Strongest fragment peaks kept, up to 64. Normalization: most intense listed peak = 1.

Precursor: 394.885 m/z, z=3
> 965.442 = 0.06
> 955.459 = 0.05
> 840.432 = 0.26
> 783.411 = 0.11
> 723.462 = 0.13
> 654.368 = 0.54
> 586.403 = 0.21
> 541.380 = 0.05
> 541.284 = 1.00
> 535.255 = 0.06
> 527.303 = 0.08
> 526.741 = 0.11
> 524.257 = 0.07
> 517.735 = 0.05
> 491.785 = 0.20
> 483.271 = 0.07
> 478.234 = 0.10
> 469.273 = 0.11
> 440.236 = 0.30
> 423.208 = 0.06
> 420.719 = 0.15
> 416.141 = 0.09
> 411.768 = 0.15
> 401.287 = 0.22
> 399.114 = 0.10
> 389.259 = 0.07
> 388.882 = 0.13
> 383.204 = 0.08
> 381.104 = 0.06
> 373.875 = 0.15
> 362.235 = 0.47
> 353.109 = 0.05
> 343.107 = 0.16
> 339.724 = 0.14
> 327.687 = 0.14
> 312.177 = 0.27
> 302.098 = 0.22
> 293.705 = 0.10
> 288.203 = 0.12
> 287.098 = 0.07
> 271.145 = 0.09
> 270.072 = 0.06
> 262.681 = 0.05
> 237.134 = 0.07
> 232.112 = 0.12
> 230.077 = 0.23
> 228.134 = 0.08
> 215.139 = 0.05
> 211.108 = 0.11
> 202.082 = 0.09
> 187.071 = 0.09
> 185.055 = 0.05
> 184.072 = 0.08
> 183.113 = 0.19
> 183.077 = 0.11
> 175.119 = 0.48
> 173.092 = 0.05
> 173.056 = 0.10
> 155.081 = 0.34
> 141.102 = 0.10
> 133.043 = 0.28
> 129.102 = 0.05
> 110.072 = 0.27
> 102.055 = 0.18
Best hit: EAC(cam)VHK(cam)ILR
Confidence: very likely, 90%
Also possible: none
Modifications: carbamidomethylation on C3 and carbamidomethylation on K6 | Formula: C50H87N17O14S | Calculated monoisotopic mass: 1181.6339 Da | Protein match: Serotransferrin (TF, P02787) | Residues: 613-621 | Species: Homo sapiens | Neutral mass: 1181.633 Da | Residues the ladder does not order: none
Labelled peaks: 175.119 y1; 362.235 y5++; 133.043 imm. C(cam); 110.072 imm. H; 401.287 y3; 586.403 y4; 491.785 y7++; 102.055 a1; 343.107 b3-H2O; 411.768 y6++; 388.882 p-H2O+++; 723.462 y5; 288.203 y2; 183.077 b2-H2O; 293.705 y4++; 527.303 y8++; 483.271 y7-NH3++; 173.092 a2

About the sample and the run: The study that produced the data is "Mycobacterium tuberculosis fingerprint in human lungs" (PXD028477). Species in the dataset: Homo sapiens and Mycobacterium tuberculosis H37Rv. Recorded for this sample: material: exhaled breath condensate; extract: total protein, trypsin digest. Peptides were produced with trypsin as the protease. Measured on Q Exactive HF-X.